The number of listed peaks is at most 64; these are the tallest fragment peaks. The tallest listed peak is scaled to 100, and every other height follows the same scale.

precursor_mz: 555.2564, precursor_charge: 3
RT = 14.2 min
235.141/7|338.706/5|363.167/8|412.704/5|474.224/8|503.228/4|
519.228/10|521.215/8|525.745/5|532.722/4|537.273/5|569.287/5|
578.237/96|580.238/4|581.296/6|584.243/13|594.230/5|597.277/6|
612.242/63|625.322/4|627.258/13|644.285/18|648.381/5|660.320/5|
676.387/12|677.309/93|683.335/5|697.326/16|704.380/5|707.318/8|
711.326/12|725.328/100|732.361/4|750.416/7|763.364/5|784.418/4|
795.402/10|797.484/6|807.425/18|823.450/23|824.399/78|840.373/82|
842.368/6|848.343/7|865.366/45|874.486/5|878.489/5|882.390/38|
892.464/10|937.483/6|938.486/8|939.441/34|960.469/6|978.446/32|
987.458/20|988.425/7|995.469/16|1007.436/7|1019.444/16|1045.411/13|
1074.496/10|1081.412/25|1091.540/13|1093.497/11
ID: HSNSDAIVYVGC[Carbamidomethyl]GER - probable, 90%
PTMs: carbamidomethylation on C12
Formula: C68H106N22O25S
Precursor error: +3.2 ppm
Share of listed intensity explained: 55%
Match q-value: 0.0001
Protein match: H(+)-transporting two-sector ATPase (AM587_10013361, W2I7V0)
Neutral mass: 1662.747 Da
Order taken from the database: H1-A6, C12-R15
Matched peaks: b7+ at 725.328; y5+ at 578.237; y6+ at 677.309; y7+ at 840.373; b8+ at 824.399; b6+ at 612.242; y8+ at 939.441; b9+ at 987.458; a6+ at 584.243; y13-H2O++ at 711.326; b7-H2O+ at 707.318; b7++ at 363.167; y4+ at 521.215; b6-H2O+ at 594.230; b8++ at 412.704

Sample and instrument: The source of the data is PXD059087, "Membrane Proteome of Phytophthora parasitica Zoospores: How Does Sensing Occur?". The sample was sourced from Phytophthora nicotianae. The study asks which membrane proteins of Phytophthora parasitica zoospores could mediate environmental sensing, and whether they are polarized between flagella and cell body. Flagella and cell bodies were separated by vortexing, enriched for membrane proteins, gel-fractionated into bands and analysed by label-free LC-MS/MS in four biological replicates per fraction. Recorded for this sample: material: zoospore flagella membrane fraction; time: zoospore stage; medium: V8 liquid medium, then 2% water agar for 7 days, zoospores released in water; extract: membrane-enriched (Mem-PER), SDS-PAGE gel band in-gel tryptic digest. Protease: trypsin. Acquired on timsTOF Pro.